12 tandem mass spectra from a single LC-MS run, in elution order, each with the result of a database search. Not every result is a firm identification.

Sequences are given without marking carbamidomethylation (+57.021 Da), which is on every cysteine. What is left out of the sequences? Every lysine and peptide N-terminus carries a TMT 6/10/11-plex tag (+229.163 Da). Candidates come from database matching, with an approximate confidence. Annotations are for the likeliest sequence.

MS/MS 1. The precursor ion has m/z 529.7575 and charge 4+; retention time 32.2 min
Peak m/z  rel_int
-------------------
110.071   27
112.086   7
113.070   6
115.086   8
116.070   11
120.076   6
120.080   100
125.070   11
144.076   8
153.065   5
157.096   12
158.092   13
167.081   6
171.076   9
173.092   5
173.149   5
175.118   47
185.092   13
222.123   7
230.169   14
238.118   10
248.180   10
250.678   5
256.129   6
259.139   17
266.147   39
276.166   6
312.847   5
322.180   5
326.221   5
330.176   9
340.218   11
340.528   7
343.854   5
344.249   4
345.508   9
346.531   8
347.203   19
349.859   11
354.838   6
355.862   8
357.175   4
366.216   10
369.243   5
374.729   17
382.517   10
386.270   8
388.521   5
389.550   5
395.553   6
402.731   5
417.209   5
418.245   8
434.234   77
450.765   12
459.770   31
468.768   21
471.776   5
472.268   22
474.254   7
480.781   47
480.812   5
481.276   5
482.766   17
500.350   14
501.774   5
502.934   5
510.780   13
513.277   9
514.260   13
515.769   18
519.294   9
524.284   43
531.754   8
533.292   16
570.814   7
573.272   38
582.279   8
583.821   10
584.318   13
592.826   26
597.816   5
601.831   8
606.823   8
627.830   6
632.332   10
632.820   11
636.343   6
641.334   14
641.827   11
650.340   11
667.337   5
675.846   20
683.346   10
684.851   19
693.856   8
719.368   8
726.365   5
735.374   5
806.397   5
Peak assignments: 175.118 y(1), 276.166 y(2), 347.203 y(3), 434.234 y(4), 266.147 y(5)^2, 632.332 y(6), 719.368 y(7), 806.397 y(8), 386.270 b(1), 340.218 b(3)^2, 531.754 b(6)^2, 354.838 b(6)^3, 582.279 b(7)^2, 388.521 b(7)^3, 158.092 y(1)-NH3, 259.139 y(2)-NH3, 330.176 y(3)-NH3, 417.209 y(4)-NH3, 513.277 y(5)-H2O, 514.260 y(5)-NH3, 374.729 b(4)-H3PO4^2, 418.245 b(5)-H3PO4^2, 482.766 b(6)-H3PO4^2, 533.292 b(7)-H3PO4^2, 573.272 b(7)-H2O^2, 606.823 b(8)-H3PO4^2, 650.340 b(9)-H3PO4^2, 693.856 b(10)-H3PO4^2, 157.096 int PS-CO, 167.081 int PS-H2O, 173.092 int AT, 185.092 int PS, 238.118 int PSA-H2O, 256.129 int PSA, 357.175 int TPSA, 110.071 immonium H, 112.086 immonium R-NH3, 120.080 immonium F, 230.169 whole tag
Proposed peptide: RRHS(+79.97)SETFSSTPSATR
Estimated confidence: 95%
PTMs: phosphorylation on S4
Chemical formula: C81[13C]4H140N28[15N]O32P
Protein match: Insulin receptor substrate 1 (IRS1, P35568)
Order taken from the database: R2-H3, S4-E6

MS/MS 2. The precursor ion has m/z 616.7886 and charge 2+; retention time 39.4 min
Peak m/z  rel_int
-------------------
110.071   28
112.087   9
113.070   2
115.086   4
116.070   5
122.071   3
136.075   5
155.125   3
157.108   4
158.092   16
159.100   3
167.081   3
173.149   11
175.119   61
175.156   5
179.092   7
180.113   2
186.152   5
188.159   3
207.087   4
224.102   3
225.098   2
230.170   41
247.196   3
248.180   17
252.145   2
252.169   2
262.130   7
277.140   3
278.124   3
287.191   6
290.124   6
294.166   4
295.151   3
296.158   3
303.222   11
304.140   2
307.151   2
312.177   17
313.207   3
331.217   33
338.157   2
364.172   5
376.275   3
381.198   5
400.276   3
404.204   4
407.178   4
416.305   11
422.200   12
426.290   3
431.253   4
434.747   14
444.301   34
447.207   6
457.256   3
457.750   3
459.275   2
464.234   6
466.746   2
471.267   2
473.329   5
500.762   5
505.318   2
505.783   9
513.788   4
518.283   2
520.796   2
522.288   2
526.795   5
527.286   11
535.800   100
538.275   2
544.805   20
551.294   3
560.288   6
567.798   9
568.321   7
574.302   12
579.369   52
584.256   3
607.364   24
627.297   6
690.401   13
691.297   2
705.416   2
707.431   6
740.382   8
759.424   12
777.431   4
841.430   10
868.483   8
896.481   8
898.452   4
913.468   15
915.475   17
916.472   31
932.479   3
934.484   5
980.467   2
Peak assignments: 175.119 y(1), 312.177 y(2), 331.217 b(1), 444.301 b(2), 607.364 b(3), 157.108 y(1)-H2O, 158.092 y(1)-NH3, 294.166 y(2)-H2O, 295.151 y(2)-NH3, 381.198 y(3)-H3PO4, 691.297 y(5)-H3PO4, 426.290 b(2)-H2O, 690.401 b(4)-CH4SO, 303.222 a(1), 416.305 a(2), 579.369 a(3), 567.798 precursor-H3PO4^2, 110.071 immonium H, 112.087 immonium R-NH3, 136.075 immonium Y, 230.170 whole tag
Proposed peptide: TLYM(+15.99)S(+79.97)HR
Estimated confidence: 99%
PTMs: oxidation on M4 and phosphorylation on S5
Chemical formula: C47[13C]4H83N13[15N]O17PS
Protein match: Extended synaptotagmin-1 (ESYT1, Q9BSJ8)
Order taken from the database: M4-S5

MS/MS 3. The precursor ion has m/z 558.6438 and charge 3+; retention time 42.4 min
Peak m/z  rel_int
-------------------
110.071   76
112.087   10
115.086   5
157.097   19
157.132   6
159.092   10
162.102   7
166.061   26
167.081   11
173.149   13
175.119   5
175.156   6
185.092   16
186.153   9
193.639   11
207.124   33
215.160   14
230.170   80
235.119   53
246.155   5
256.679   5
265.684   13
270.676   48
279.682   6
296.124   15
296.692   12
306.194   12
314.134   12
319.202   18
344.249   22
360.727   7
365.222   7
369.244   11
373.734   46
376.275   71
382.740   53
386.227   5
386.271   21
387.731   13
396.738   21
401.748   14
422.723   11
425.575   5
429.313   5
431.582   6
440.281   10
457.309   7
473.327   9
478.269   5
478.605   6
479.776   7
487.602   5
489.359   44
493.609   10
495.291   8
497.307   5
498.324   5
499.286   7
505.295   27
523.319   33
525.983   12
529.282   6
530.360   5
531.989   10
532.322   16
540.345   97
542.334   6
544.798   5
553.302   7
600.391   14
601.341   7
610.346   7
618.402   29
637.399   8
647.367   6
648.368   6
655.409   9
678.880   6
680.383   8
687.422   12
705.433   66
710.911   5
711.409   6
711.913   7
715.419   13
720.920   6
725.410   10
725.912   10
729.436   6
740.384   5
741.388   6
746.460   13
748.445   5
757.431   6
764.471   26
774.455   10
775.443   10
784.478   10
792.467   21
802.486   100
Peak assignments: 376.275 y(1), 489.359 y(2), 618.402 y(3), 705.433 y(4), 802.486 y(5), 401.748 y(5)^2, 386.271 b(1), 193.639 b(1)^2, 457.309 b(2), 600.391 y(3)-H2O, 687.422 y(4)-H2O, 784.478 y(5)-H2O, 440.281 b(2)-NH3, 540.345 b(3)-H3PO4, 270.676 b(3)-H3PO4^2, 637.399 b(4)-H3PO4, 319.202 b(4)-H3PO4^2, 774.455 b(5)-H3PO4, 387.731 b(5)-H3PO4^2, 479.776 b(7)-H3PO4^2, 429.313 a(2), 525.983 precursor-H3PO4^3, 157.097 int PS-CO, 167.081 int PS-H2O, 185.092 int PS, 207.124 int PH-CO, 235.119 int PH, 296.124 int PSE-H2O, 314.134 int PSE, 110.071 immonium H, 112.087 immonium R-NH3, 230.170 whole tag
Proposed peptide: RAT(+79.97)PHPSELK
Estimated confidence: 99%
PTMs: phosphorylation on T3
Chemical formula: C65[13C]8H123N18[15N]2O22P
Protein match: Protein scribble homolog (SCRIB, Q14160)
Order taken from the database: T3-H5

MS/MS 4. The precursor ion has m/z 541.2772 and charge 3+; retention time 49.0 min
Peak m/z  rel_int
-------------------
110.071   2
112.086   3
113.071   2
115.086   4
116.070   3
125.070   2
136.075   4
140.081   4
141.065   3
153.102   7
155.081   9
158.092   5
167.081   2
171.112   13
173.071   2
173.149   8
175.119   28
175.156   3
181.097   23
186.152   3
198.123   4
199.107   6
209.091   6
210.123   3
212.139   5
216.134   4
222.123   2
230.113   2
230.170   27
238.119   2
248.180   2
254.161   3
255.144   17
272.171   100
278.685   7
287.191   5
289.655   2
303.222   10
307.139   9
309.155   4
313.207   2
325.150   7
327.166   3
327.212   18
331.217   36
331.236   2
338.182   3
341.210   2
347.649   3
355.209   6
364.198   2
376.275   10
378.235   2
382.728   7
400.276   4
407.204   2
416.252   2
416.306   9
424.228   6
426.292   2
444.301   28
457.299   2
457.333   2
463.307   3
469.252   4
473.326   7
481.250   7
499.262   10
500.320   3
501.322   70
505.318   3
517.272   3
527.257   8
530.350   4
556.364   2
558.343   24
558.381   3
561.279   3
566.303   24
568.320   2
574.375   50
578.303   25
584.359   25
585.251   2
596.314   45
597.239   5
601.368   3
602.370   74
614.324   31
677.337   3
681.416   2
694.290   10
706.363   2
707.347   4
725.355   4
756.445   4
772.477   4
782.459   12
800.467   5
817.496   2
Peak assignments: 175.119 y(1), 272.171 y(2), 597.239 y(5), 694.290 y(6), 347.649 y(6)^2, 331.217 b(1), 444.301 b(2), 501.322 b(3), 602.370 b(4), 800.467 b(6), 158.092 y(1)-NH3, 254.161 y(2)-H2O, 255.144 y(2)-NH3, 355.209 y(3)-H3PO4, 499.262 y(5)-H3PO4, 596.314 y(6)-H3PO4, 426.292 b(2)-H2O, 584.359 b(4)-H2O, 681.416 b(5)-H2O, 782.459 b(6)-H2O, 303.222 a(1), 416.306 a(2), 473.326 a(3), 574.375 a(4), 772.477 a(6), 155.081 int PG, 171.112 int LG, 181.097 int TP-H2O, 199.107 int TP, 230.113 int TQ, 309.155 int PTQ-H2O, 327.166 int PTQ, 112.086 immonium R-NH3, 230.170 whole tag
Proposed peptide: TLGTPTQPGST(+79.97)PR
Estimated confidence: 98%
PTMs: phosphorylation on T11
Chemical formula: C63[13C]4H114N18[15N]O25P
Protein match: Nucleoporin NUP35 (NUP35, Q8NFH5)
Order taken from the database: P5-T6, G9-T11

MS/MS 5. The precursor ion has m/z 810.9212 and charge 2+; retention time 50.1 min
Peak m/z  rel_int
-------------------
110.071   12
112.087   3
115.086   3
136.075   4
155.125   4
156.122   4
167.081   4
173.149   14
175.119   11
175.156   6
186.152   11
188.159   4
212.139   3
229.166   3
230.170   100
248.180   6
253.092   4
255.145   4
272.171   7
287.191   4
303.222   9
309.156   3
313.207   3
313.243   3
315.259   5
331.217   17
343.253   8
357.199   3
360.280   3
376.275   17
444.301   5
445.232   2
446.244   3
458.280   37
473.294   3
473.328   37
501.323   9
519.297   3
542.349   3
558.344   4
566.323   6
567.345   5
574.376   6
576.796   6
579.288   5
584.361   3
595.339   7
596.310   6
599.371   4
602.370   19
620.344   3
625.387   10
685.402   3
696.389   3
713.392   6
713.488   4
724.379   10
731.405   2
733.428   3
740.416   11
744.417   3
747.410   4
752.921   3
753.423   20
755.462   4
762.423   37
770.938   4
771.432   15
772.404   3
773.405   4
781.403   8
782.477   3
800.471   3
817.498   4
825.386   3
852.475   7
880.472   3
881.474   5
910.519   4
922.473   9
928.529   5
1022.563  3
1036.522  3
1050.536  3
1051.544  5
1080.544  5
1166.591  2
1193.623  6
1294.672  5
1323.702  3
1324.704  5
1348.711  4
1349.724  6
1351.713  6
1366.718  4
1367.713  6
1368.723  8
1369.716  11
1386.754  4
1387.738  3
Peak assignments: 376.275 y(1), 473.328 y(2), 343.253 b(1), 458.280 b(2), 595.339 b(3), 724.379 b(4), 781.403 b(5), 880.472 b(6), 542.349 y(3)-H3PO4, 928.529 y(7)-H3PO4, 1050.536 b(8)-H3PO4, 315.259 a(1), 567.345 a(3), 696.389 a(4), 852.475 a(6), 110.071 immonium H, 230.170 whole tag
Proposed peptide: LDHEGVTS(+79.97)PK
Estimated confidence: 85%
Other contenders: LDHEGVT(+79.97)SPK - 10%
PTMs: phosphorylation on S8
Chemical formula: C62[13C]8H116N15[15N]2O24P
Order taken from the database: T7-S8

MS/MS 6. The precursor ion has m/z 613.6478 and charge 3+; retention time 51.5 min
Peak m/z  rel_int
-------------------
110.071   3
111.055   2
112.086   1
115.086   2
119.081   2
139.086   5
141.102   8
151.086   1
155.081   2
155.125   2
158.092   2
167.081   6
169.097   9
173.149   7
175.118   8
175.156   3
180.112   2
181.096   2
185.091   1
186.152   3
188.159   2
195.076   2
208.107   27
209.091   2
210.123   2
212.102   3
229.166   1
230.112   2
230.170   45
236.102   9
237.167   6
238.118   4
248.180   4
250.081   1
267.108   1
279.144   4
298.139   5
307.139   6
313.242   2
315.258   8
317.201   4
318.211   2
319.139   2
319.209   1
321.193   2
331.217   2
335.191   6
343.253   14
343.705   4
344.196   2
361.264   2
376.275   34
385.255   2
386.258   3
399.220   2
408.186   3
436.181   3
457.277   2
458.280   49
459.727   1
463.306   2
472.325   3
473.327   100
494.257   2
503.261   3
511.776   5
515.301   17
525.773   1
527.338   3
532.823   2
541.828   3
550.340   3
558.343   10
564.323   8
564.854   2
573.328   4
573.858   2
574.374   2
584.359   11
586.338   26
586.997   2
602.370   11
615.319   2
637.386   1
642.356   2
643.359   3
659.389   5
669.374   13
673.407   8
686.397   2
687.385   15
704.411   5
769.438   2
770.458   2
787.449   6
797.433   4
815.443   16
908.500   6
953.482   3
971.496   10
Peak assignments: 376.275 y(1), 473.327 y(2), 237.167 y(2)^2, 602.370 y(3), 673.407 y(4), 770.458 y(5), 343.253 b(1), 458.280 b(2), 515.301 b(3), 586.338 b(4), 687.385 b(5), 815.443 b(6), 584.359 y(3)-H2O, 669.374 b(5)-H2O, 797.433 b(6)-H2O, 971.496 b(8)-H3PO4, 315.258 a(1), 558.343 a(4), 659.389 a(5), 787.449 a(6), 141.102 int PA-CO, 169.097 int PA, 212.102 int TQ-H2O, 230.112 int TQ, 298.139 int PAE, 230.170 whole tag
Proposed peptide: IDGATQSS(+79.97)PAEPK
Estimated confidence: 80%
Other contenders: IDGATQS(+79.97)SPAEPK - 20%
Protein match: Leucine-rich repeat flightless-interacting protein 1 (LRRFIP1, Q32MZ4)

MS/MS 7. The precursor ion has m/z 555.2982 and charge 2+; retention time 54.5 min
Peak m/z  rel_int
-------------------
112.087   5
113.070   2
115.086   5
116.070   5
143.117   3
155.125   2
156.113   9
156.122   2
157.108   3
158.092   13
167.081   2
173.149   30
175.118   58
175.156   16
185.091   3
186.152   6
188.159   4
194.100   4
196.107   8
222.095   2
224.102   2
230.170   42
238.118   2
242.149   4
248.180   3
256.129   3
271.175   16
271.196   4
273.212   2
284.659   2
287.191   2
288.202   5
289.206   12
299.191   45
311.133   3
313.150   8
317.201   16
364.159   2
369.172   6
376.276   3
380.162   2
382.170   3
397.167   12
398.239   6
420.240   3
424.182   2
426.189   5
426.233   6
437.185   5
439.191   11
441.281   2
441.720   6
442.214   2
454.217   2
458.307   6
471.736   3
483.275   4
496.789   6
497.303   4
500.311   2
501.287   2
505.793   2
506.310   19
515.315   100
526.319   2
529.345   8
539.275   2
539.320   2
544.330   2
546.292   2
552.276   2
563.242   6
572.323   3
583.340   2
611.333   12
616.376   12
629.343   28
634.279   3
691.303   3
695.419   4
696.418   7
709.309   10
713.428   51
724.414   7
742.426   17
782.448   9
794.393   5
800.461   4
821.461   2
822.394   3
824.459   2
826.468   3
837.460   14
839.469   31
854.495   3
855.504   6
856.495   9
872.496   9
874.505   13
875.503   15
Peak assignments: 175.118 y(1), 288.202 y(2), 458.307 y(4), 529.345 y(5), 616.376 y(6), 713.428 y(7), 397.167 b(1), 709.309 b(5), 822.394 b(6), 157.108 y(1)-H2O, 158.092 y(1)-NH3, 271.175 y(2)-NH3, 441.281 y(4)-NH3, 695.419 y(7)-H2O, 483.275 b(3)-H3PO4, 563.242 b(3)-H2O, 634.279 b(4)-H2O, 611.333 b(5)-H3PO4, 691.303 b(5)-H2O, 724.414 b(6)-H3PO4, 369.172 a(1), 794.393 a(6), 506.310 precursor-H3PO4^2, 546.292 precursor-H2O^2, 238.118 int PSA-H2O, 242.149 int AGI, 256.129 int PSA, 313.150 int PSAG, 426.233 int PSAGI, 539.320 int PSAGIL, 112.087 immonium R-NH3, 230.170 whole tag
Proposed peptide: S(+79.97)PSAGILR
Estimated confidence: 99%
PTMs: phosphorylation on S1
Chemical formula: C42[13C]4H82N12[15N]O16P
Protein match: Cell division cycle-associated protein 3 (CDCA3, Q99618)
Order taken from the database: none

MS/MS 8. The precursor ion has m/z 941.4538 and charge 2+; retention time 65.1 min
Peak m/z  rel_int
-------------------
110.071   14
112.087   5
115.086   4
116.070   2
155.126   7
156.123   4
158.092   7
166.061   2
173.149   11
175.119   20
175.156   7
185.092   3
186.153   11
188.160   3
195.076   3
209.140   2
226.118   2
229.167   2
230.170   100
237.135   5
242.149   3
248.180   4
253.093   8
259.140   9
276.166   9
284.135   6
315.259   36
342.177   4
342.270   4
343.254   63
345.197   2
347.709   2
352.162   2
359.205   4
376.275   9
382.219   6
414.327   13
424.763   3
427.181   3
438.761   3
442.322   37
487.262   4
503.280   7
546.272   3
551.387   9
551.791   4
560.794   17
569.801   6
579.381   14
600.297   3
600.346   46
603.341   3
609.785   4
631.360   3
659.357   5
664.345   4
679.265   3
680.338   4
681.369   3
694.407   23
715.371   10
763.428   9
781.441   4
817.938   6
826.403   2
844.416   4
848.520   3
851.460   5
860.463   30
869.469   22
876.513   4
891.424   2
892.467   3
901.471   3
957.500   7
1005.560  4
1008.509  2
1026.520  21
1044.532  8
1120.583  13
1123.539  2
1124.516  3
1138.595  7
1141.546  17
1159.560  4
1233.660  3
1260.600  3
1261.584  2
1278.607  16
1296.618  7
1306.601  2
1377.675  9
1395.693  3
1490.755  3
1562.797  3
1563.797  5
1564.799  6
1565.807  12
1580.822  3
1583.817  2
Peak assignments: 175.119 y(1), 276.166 y(2), 664.345 y(5), 343.254 b(1), 442.322 b(2), 579.381 b(3), 694.407 b(4), 609.785 b(8)^2, 158.092 y(1)-NH3, 259.140 y(2)-NH3, 359.205 y(3)-CH4SO, 487.262 y(4)-CH4SO, 600.346 y(5)-CH4SO, 715.371 y(6)-CH4SO, 844.416 y(7)-CH4SO, 957.500 y(8)-CH4SO, 763.428 b(5)-H3PO4, 876.513 b(6)-H3PO4, 438.761 b(6)-H3PO4^2, 1005.560 b(7)-H3PO4, 503.280 b(7)-H3PO4^2, 1120.583 b(8)-H3PO4, 560.794 b(8)-H3PO4^2, 1233.660 b(9)-H3PO4, 681.369 b(10)-H3PO4^2, 315.259 a(1), 414.327 a(2), 551.387 a(3), 892.467 precursor-H3PO4^2, 352.162 int VHD, 110.071 immonium H, 112.087 immonium R-NH3, 230.170 whole tag
Proposed peptide: LVHDS(+79.97)LEDLQM(+15.99)TR
Estimated confidence: 99%
PTMs: phosphorylation on S5 and oxidation on M11
Chemical formula: C73[13C]4H130N20[15N]O29PS
Protein match: Polyamine-transporting ATPase 13A3 (ATP13A3, Q9H7F0)
Order taken from the database: S5-D8, L9-M11

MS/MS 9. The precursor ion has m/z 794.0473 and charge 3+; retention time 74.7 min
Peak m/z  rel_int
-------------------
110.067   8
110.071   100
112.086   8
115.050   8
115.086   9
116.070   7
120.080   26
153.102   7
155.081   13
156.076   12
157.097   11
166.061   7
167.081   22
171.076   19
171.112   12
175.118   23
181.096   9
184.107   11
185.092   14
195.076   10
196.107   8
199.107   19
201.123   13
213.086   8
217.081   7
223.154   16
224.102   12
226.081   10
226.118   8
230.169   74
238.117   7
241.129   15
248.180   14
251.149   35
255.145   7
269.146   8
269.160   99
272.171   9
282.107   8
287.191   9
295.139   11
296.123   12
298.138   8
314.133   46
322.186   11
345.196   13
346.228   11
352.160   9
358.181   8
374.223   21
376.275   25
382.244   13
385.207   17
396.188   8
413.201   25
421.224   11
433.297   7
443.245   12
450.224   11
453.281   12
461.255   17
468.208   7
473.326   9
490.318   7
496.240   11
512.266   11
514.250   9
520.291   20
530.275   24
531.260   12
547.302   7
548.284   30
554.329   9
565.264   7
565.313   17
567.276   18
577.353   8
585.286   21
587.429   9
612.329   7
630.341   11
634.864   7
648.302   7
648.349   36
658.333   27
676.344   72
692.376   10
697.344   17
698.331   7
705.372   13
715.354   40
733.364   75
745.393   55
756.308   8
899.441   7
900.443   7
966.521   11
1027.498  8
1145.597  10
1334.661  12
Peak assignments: 269.160 y(2), 382.244 y(3), 453.281 y(4), 554.329 y(5), 966.521 y(9), 287.191 b(1), 374.223 b(2), 461.255 b(3), 548.284 b(4), 676.344 b(5), 733.364 b(6), 251.149 y(2)-H2O, 443.245 b(3)-H2O, 530.275 b(4)-H2O, 658.333 b(5)-H2O, 715.354 b(6)-H2O, 899.441 b(8)-H3PO4, 1027.498 b(9)-H3PO4, 346.228 a(2), 520.291 a(4), 648.349 a(5), 705.372 a(6), 296.123 int PTD-H2O, 314.133 int PTD, 322.186 int AIH, 413.201 int PTDV, 514.250 int PTDVT, 585.286 int PTDVTA, 110.071 immonium H, 230.169 whole tag, 900.443 b(8)-H3PO4 isotope
Proposed peptide: GSSSQGPS(+79.97)QTSTPTDVTAIHL
Estimated confidence: 85%
Other contenders: GSSSQGPSQTST(+79.97)PTDVTAIHL - 5%
PTMs: phosphorylation on S8
Chemical formula: C93[13C]4H160N26[15N]O40P
Protein match: G1/S-specific cyclin-D3 (CCND3, P30281)
Order taken from the database: P7-T12, P13-V16, H20-L21

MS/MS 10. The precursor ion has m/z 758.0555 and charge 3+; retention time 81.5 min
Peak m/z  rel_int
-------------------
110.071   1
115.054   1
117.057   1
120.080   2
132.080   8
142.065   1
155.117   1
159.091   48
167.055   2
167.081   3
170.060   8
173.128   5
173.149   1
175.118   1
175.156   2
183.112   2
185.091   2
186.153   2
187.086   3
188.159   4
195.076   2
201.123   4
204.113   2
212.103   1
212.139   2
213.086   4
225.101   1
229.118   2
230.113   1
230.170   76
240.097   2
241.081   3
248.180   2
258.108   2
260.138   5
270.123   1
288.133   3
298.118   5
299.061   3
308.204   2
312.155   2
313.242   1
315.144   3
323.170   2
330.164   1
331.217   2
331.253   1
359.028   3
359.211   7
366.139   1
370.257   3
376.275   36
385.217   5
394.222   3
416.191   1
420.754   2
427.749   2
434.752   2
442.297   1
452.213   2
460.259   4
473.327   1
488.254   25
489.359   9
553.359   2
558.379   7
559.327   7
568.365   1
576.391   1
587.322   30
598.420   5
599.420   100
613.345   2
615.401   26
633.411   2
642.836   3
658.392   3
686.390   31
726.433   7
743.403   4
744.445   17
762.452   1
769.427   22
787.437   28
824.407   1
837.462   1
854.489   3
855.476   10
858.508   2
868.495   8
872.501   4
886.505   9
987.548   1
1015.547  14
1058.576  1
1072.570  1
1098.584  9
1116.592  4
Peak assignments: 376.275 y(1), 489.359 y(2), 359.211 b(1), 488.254 b(2), 587.322 b(3), 686.390 b(4), 787.437 b(5), 886.505 b(6), 1015.547 b(7), 1116.592 b(8), 558.379 y(3)-H3PO4, 615.401 y(4)-H3PO4, 308.204 y(4)-H3PO4^2, 744.445 y(5)-H3PO4, 824.407 y(5)-H2O, 872.501 y(6)-H3PO4, 1058.576 y(7)-H3PO4, 769.427 b(5)-H2O, 868.495 b(6)-H2O, 1098.584 b(8)-H2O, 331.217 a(1), 460.259 a(2), 559.327 a(3), 658.392 a(4), 858.508 a(6), 987.548 a(7), 173.128 int VT-CO, 183.112 int VT-H2O, 201.123 int VT, 229.118 int EV, 230.113 int QE-CO, 240.097 int QE-H2O, 258.108 int QE, 260.138 int TW-CO, 270.123 int TW-H2O, 288.133 int TW, 312.155 int TVE-H2O, 315.144 int WQ, 330.164 int TVE, 416.191 int TWQ, 159.091 immonium W, 230.170 whole tag
Proposed peptide: EEVVTVETWQEGS(+79.97)LK
Estimated confidence: 98%
PTMs: phosphorylation on S13
Chemical formula: C92[13C]8H161N20[15N]2O35P
Protein match: Glutathione S-transferase P (GSTP1, P09211)
Order taken from the database: W9-S13

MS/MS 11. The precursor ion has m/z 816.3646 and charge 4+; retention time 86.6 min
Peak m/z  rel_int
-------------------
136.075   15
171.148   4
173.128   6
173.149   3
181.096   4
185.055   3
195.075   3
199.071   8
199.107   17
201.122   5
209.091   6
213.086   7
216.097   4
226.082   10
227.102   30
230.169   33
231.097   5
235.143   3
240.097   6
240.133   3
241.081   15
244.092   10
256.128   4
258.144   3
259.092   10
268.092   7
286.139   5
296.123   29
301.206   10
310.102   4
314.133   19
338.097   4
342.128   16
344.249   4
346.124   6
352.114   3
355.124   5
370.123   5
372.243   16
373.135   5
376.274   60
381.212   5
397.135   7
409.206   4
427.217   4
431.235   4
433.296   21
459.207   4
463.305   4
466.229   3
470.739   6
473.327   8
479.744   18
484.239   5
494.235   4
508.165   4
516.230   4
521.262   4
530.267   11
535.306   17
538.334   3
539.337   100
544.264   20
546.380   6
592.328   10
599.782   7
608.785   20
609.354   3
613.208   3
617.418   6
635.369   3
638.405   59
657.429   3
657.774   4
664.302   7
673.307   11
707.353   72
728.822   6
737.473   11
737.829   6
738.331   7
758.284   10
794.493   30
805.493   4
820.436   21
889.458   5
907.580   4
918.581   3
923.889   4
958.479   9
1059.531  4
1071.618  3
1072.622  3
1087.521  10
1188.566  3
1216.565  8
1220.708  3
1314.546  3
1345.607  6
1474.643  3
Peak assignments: 376.274 y(1), 539.337 y(2), 638.405 y(3), 737.473 y(4), 794.493 y(5), 907.580 y(6), 1220.708 y(9), 301.206 b(1), 372.243 b(2), 535.306 b(3), 592.328 b(4), 707.353 b(5), 820.436 b(6), 889.458 b(7)-H3PO4, 1314.546 b(10)-H3PO4, 344.249 a(2), 173.128 int SL-CO, 199.107 int EP-CO, 201.122 int SL, 209.091 int EP-H2O, 216.097 int EN-CO, 226.082 int EN-H2O, 227.102 int EP, 231.097 int EE-CO, 240.133 int SLG-H2O, 241.081 int EE-H2O, 244.092 int EN, 258.144 int SLG, 259.092 int EE, 286.139 int GDL, 296.123 int PES-H2O, 314.133 int PES, 355.124 int EEN-H2O, 373.135 int EEN, 427.217 int PESL, 484.239 int PESLG, 136.075 immonium Y, 230.169 whole tag
Proposed peptide: AAYGDLS(+79.97)S(+79.97)EEEEENEPESLGVVYK
Estimated confidence: 99%
PTMs: phosphorylation on S7 and phosphorylation on S8
Chemical formula: C129[13C]8H212N28[15N]2O57P2
Protein match: E3 ubiquitin-protein ligase RNF113A (RNF113A, O15541)
Order taken from the database: S7-E15, P16-S18

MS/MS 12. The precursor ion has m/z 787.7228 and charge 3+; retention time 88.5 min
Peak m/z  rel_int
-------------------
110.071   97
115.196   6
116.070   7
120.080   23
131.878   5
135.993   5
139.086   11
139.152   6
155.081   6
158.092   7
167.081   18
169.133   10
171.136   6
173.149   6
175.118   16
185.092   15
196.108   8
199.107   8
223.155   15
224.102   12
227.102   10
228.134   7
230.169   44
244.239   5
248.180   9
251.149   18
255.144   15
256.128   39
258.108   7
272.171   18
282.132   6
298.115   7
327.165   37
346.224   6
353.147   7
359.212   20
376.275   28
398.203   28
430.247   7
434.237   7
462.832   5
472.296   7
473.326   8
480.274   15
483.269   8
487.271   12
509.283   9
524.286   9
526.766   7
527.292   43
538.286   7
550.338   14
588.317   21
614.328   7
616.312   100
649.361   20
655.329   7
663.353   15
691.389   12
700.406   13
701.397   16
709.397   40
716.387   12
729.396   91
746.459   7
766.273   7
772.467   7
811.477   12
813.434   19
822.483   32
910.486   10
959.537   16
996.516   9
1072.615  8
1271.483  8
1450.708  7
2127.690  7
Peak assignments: 175.118 y(1), 272.171 y(2), 527.292 y(5), 359.212 b(1), 430.247 b(2), 487.271 b(3), 616.312 b(4), 729.396 b(5), 158.092 y(1)-NH3, 255.144 y(2)-NH3, 509.283 y(5)-H2O, 709.397 y(7)-H3PO4, 822.483 y(8)-H3PO4, 959.537 y(9)-H3PO4, 480.274 y(9)-H3PO4^2, 1072.615 y(10)-H3PO4, 996.516 b(8)-H3PO4, 588.317 a(4), 701.397 a(5), 155.081 int PG, 199.107 int PT, 223.155 int LH-CO, 251.149 int LH, 256.128 int PGT, 258.108 int AGE, 110.071 immonium H, 230.169 whole tag
Proposed peptide: EAGELPTS(+79.97)PLHLLS(+79.97)PGTPR
Estimated confidence: 80%
Other contenders: EAGELPT(+79.97)SPLHLLS(+79.97)PGTPR - 15%
Protein match: Lethal(3)malignant brain tumor-like protein 2 (L3MBTL2, Q969R5)

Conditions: organism=Homo sapiens. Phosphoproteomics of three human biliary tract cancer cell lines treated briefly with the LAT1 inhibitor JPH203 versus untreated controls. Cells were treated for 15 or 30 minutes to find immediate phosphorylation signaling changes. The sample: material: biliary tract cancer cells; strain: KKU-100; time: 15 min; extract: Fe(III)-IMAC phosphopeptide enrichment. Proteins were digested with trypsin. Acquisition instrument: Q Exactive.